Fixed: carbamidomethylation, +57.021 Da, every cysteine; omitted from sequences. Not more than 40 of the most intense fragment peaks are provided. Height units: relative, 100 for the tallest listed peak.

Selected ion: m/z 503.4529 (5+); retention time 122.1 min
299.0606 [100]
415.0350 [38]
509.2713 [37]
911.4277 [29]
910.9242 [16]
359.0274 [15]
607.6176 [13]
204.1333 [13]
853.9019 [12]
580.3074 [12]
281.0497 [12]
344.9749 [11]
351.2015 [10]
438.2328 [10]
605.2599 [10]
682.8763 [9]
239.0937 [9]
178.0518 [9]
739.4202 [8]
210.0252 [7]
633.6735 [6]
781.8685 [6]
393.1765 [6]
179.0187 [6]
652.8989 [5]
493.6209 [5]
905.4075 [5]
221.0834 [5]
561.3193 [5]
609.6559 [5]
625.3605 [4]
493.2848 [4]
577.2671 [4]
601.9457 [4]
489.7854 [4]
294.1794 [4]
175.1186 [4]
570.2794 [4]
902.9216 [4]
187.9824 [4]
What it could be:
1. VCHAHPTLSEAFREANLAASFGK, fairly high, 90%
Mods: only the fixed ones; Calculated monoisotopic mass: 2512.2281 Da; Backbone bonds with an ion: 8 of 22; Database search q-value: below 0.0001; Source protein: Dihydrolipoyl dehydrogenase, mitochondrial (DLD, P09622); Location: 483-505; Precursor neutral mass: 2512.228 Da
Fragment annotation:
299.0606 [100] "?"
415.0350 [38] "?"
509.2713 [37] "y5"
911.4277 [29] "b16(2+) 13C"
910.9242 [16] "b16(2+)"
359.0274 [15] "?"
607.6176 [13] "b16(3+)"
204.1333 [13] "y2"
853.9019 [12] "b15(2+)"
580.3074 [12] "y6"
281.0497 [12] "?"
344.9749 [11] "?"
351.2015 [10] "y3"
438.2328 [10] "y4"
605.2599 [10] "b5"
682.8763 [9] "?"
239.0937 [9] "?"
178.0518 [9] "?"
739.4202 [8] "?"
210.0252 [7] "?"
633.6735 [6] "?"
781.8685 [6] "?"
393.1765 [6] "b7-H2O(2+)"
179.0187 [6] "?"
652.8989 [5] "?"
493.6209 [5] "?"
905.4075 [5] "?"
221.0834 [5] "?"
561.3193 [5] "?"
609.6559 [5] "?"
625.3605 [4] "?"
493.2848 [4] "?"
577.2671 [4] "a5"
601.9457 [4] "?"
489.7854 [4] "?"
294.1794 [4] "?"
175.1186 [4] "?"
570.2794 [4] "?"
902.9216 [4] "?"
187.9824 [4] "?"

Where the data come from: The study's record names Homo sapiens and Mus musculus. Protease for the digest: trypsin. These spectra were measured on Q Exactive.